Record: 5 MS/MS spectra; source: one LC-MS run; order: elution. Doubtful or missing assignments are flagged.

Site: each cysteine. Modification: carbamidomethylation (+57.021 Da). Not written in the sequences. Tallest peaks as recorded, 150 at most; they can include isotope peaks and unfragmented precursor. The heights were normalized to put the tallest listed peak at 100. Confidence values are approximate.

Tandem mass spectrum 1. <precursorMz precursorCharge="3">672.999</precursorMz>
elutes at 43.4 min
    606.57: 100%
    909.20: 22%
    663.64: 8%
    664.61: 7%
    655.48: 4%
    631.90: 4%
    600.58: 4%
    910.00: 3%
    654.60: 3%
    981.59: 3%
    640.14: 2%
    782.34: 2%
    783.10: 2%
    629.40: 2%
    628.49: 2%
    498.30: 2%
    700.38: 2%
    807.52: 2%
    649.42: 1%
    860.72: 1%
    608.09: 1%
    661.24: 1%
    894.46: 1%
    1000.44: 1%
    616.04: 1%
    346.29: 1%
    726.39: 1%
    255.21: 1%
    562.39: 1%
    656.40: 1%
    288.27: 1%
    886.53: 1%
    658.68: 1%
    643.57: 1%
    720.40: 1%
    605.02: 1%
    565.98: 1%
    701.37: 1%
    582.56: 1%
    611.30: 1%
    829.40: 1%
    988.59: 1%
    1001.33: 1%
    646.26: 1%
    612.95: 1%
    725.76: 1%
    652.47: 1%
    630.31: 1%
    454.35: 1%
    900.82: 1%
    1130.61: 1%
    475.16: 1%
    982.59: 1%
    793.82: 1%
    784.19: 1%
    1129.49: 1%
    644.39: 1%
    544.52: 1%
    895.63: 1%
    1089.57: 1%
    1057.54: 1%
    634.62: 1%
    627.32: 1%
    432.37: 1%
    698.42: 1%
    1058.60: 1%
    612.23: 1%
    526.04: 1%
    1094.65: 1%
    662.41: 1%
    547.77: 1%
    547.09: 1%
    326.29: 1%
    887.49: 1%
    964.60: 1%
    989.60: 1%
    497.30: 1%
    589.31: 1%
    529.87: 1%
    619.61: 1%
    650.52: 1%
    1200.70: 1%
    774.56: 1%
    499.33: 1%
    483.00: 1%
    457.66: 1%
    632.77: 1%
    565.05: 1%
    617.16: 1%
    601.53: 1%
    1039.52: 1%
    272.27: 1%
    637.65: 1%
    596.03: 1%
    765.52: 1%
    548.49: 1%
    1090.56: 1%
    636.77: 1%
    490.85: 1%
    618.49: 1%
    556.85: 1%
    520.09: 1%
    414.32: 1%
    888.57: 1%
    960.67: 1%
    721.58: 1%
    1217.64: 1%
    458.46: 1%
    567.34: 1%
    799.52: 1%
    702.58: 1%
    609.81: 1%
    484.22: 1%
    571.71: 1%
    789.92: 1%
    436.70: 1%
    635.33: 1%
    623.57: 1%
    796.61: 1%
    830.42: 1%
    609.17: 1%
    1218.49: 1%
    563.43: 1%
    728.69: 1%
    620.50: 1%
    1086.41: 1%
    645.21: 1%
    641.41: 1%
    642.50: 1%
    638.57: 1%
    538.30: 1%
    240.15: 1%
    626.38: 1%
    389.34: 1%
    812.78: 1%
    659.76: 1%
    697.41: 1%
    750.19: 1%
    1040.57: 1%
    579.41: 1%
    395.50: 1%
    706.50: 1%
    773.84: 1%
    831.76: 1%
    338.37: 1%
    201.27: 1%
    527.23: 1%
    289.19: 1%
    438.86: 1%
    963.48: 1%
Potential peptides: not identified

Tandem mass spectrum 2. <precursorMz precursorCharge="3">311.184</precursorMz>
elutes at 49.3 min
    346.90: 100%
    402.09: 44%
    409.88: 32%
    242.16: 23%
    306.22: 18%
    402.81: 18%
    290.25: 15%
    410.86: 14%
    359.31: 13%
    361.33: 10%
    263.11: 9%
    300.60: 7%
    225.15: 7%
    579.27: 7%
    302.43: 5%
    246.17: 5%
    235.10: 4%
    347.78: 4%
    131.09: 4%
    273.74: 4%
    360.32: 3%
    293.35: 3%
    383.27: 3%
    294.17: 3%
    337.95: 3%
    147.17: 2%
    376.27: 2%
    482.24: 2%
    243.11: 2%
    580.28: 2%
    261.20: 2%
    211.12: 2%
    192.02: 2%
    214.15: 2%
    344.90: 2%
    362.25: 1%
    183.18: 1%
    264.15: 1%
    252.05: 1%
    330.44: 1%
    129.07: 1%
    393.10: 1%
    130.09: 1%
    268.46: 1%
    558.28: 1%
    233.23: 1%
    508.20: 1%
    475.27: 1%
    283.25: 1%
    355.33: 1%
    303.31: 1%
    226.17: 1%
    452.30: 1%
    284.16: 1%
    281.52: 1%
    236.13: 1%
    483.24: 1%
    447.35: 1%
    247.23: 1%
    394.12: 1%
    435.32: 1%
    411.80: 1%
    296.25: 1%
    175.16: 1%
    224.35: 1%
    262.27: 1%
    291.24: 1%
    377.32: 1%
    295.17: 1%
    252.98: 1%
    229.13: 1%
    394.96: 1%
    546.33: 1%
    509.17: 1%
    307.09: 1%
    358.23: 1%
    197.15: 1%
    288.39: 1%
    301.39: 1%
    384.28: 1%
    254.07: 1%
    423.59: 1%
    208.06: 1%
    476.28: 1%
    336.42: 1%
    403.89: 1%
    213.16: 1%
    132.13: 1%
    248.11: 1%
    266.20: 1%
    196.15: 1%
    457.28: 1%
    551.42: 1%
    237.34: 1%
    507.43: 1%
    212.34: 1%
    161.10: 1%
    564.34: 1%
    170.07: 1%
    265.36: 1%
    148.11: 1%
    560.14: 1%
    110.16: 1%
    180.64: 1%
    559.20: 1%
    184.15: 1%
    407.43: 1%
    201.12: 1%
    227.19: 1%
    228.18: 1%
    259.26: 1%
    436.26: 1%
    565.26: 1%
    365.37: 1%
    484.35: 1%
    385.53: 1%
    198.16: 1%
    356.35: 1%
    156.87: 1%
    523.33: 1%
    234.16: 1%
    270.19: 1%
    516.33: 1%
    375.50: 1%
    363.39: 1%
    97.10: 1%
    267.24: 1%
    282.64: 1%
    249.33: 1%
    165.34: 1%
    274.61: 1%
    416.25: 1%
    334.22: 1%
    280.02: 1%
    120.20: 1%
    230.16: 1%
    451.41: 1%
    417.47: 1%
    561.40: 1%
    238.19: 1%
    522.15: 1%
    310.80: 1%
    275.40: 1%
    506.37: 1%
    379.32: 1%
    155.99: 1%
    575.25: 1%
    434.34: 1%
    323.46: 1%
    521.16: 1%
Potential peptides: none found

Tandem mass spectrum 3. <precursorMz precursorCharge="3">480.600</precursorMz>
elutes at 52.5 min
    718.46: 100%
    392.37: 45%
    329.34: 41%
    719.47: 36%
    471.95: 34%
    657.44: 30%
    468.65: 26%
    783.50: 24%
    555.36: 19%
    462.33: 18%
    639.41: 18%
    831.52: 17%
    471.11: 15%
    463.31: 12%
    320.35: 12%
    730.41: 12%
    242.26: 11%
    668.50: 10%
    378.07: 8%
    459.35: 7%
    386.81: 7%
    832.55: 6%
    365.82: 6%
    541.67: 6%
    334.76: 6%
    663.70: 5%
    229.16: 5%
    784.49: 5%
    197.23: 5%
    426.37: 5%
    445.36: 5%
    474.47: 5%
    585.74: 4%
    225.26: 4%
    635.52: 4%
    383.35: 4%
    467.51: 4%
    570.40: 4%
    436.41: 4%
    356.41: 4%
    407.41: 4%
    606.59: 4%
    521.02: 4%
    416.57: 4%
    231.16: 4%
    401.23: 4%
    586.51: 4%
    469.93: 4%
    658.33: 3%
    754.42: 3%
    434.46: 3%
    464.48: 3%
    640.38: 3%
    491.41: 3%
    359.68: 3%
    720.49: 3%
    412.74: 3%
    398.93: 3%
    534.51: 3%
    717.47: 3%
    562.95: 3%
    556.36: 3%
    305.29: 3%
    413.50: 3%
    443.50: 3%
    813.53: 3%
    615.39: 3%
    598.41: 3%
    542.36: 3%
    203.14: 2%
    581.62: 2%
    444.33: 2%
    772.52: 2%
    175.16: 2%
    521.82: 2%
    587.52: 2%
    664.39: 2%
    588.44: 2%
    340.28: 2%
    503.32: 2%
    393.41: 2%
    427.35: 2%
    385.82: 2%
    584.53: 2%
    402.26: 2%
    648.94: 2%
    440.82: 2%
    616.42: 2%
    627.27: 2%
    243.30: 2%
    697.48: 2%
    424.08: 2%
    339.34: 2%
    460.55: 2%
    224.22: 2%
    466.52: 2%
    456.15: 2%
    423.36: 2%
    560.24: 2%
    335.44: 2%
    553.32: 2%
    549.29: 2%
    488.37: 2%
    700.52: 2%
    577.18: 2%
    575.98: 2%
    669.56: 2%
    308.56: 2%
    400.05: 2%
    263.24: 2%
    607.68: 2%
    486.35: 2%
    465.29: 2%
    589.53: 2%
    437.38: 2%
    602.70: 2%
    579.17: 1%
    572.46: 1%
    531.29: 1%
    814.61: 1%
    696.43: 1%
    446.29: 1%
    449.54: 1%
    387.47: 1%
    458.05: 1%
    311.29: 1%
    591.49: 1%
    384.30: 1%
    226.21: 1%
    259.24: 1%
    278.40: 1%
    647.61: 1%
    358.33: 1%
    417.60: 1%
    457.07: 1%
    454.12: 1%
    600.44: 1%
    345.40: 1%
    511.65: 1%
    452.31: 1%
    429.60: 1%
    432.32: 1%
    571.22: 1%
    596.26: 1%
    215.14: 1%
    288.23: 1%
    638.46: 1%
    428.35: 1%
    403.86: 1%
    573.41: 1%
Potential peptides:
1. RLGVELDPTPNTK, tentative
2. RIGVELDPTPNTK, tentative
Peak annotations (best match):
b7^2 392.37
y6^2 329.34
y6 657.44
b7 783.50
b5 555.36
y6-18^2 320.35
a2 242.26
b6 668.50
y4 459.35
b7 M+1 784.49
b4 426.37
y6 M+1 658.33
b5 M+1 556.36
y7 772.52
y4 M+1 460.55
b6 M+1 669.56

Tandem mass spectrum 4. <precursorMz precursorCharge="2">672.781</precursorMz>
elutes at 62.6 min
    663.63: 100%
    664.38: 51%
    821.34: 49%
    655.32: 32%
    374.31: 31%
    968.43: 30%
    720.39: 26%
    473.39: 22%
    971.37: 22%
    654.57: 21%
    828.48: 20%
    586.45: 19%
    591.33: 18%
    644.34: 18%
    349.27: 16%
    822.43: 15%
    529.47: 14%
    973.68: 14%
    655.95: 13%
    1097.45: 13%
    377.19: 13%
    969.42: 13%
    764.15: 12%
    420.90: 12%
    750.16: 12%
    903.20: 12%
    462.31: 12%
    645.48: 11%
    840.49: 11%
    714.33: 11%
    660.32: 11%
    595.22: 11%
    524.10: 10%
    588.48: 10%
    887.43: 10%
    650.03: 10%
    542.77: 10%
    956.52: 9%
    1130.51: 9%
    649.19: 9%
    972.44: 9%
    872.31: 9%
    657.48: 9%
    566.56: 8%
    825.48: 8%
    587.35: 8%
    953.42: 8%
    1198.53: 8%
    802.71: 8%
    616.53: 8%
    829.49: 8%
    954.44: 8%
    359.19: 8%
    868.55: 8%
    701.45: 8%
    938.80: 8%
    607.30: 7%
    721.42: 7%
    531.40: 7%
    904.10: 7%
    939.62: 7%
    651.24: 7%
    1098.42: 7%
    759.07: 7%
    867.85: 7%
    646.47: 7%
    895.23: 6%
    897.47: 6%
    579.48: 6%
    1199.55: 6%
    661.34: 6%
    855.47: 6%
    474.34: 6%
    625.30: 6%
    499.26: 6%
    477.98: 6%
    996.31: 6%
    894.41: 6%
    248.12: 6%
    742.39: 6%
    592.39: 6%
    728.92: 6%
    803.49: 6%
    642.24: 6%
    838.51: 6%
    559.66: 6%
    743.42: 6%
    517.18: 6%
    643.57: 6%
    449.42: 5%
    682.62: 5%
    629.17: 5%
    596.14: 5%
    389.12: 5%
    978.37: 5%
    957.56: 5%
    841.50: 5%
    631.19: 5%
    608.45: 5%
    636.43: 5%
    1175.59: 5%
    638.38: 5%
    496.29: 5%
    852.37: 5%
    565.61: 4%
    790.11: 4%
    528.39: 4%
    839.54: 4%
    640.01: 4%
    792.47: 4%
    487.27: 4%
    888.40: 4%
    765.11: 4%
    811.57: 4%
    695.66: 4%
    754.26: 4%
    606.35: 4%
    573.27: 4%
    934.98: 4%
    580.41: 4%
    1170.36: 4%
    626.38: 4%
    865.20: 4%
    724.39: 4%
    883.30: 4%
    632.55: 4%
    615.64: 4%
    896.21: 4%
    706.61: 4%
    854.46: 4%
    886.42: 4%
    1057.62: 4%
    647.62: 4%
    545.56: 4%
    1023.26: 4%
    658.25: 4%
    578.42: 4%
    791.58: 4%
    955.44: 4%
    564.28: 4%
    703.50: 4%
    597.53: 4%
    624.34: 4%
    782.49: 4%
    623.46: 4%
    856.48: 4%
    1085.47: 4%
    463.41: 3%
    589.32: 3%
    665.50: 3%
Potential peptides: unknown

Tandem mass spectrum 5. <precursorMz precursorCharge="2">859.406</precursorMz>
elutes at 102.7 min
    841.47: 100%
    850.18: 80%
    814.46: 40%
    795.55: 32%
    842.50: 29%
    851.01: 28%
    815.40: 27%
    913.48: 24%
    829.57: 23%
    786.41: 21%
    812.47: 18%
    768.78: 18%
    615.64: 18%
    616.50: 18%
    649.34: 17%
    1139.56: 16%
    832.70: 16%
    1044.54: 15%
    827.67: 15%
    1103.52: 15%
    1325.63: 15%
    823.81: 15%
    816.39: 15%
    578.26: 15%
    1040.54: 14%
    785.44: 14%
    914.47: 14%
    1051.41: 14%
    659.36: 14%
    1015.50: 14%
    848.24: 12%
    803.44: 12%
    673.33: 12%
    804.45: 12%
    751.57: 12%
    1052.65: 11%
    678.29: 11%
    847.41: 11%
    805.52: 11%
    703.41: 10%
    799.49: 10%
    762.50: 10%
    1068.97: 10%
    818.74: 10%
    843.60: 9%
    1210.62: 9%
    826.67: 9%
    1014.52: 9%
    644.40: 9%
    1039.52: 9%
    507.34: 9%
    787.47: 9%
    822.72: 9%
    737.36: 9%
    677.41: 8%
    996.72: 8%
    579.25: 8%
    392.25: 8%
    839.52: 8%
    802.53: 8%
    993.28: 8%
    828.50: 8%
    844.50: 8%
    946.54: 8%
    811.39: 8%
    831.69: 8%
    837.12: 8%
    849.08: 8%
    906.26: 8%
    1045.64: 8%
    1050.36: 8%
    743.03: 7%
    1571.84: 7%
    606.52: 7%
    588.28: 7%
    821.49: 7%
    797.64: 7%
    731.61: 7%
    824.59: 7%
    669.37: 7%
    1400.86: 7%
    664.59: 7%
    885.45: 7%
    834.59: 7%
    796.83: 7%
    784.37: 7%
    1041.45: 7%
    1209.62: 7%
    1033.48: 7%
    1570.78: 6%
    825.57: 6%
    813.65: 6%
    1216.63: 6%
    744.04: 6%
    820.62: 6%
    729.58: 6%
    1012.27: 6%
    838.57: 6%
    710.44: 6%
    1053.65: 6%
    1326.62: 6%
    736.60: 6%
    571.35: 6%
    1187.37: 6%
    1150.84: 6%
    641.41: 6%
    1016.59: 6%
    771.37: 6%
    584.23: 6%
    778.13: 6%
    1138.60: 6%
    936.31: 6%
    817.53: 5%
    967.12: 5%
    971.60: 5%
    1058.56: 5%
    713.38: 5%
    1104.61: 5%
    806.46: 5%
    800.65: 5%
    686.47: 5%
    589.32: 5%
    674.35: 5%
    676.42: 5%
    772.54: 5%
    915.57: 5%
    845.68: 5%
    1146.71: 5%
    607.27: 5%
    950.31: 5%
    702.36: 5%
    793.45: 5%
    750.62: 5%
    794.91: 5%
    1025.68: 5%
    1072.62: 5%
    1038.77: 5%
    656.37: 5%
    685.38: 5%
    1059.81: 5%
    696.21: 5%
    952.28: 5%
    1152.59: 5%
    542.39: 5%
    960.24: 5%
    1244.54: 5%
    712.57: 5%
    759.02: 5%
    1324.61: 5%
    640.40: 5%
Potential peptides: unknown

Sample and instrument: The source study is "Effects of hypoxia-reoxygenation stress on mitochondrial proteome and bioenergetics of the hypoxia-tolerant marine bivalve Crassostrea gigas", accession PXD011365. The sample analysed here came from Magallana gigas. The sample: material: gill mitochondria; extract: phosphoprotein-enriched mitochondrial proteins. Proteolysis: trypsin. The method of fragmentation was CID. MS2 resolution: low (0.5 m/z tolerance).